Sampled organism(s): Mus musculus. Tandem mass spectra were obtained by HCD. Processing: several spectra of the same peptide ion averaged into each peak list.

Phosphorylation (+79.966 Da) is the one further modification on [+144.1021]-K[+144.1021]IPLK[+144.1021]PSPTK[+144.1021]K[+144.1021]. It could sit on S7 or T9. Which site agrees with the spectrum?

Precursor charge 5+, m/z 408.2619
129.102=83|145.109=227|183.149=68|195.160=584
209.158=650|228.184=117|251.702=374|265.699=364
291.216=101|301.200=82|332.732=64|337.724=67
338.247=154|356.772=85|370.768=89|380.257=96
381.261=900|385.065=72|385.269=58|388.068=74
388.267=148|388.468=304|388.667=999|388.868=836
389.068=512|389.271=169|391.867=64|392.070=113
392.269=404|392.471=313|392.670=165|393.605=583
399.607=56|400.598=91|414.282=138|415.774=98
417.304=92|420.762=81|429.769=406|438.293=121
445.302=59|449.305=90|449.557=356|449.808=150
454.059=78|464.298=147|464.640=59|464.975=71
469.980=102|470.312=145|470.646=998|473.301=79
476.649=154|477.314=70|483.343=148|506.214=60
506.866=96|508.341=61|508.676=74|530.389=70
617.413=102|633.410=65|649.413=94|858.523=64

S7 accounts for y_3++ at 332.732 and y_4++ at 381.261, which T9 cannot do. The site turns out to be S7: [+144.1021]-K[+144.1021]IPLK[+144.1021]PS[+79.9663]PTK[+144.1021]K[+144.1021].

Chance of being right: 0.98
Fragment assignments: 145.109 whole tag, 209.158 b_1++, 265.699 b_2++, 291.216 y_1, 332.732 y_3++, 338.247 b_5+++, 370.768 b_4++, 381.261 y_4++, 388.667 prec-H3PO4^5, 388.868 prec-H3PO4^5 isotope, 389.068 prec-H3PO4^5 2nd isotope, 389.271 prec-H3PO4^5 3rd isotope, 415.774 y_5-H3PO4++, 417.304 b_1, 464.298 y_6-H3PO4++, 483.343 internal-PLK[+144.1021], 506.866 b_5++, 530.389 b_2